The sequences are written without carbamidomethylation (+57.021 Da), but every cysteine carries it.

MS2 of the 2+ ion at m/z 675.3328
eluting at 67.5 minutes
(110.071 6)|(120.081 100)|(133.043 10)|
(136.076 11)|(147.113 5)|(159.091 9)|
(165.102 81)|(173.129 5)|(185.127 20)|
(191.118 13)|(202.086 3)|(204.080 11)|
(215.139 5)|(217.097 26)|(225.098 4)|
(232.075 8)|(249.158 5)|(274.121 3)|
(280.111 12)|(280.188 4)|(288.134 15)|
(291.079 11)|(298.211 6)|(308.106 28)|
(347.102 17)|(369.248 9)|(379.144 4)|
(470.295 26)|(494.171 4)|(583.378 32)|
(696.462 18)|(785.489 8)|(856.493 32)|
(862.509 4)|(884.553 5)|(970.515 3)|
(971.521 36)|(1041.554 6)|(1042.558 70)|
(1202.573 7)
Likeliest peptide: FCADCIITALR(+10)
Probability correct: 99%
Monoisotopic mass: 1348.6507 Da | Precursor error: +0.3 ppm | Bond coverage: 9 of 10 | From protein: E3 ubiquitin-protein ligase RING2 (RNF2, Q99496) | Residues: 71-81 | Taxon: Homo sapiens | Precursor neutral mass: 1348.651 Da | Order taken from the database: F1-C2
Ion assignments: y1 at 185.127; y2 at 298.211; y3 at 369.248; y4 at 470.295; y5 at 583.378; y6 at 696.462; y7 at 856.493; y8 at 971.521; y9 at 1042.558; b2 at 308.106; b3 at 379.144; b4 at 494.171; a2 at 280.111; internal CA-CO at 204.080; internal IT at 215.139; internal CA at 232.075; internal CI at 274.121; internal CAD at 347.102; immonium F at 120.081; immonium C(cam) at 133.043

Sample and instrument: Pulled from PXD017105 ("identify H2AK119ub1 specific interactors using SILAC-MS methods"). The analysed material came from Homo sapiens. Sample details: strain: HEK293T; material: nuclear extract pull-down; extract: mononucleosome pull-down, in-gel digest; bait: H2AK119ub1 mononucleosome and unmodified H2A mononucleosome mixed. Peptides were produced with trypsin as the protease. Spectra were acquired by HCD fragmentation; the instrument was Q Exactive.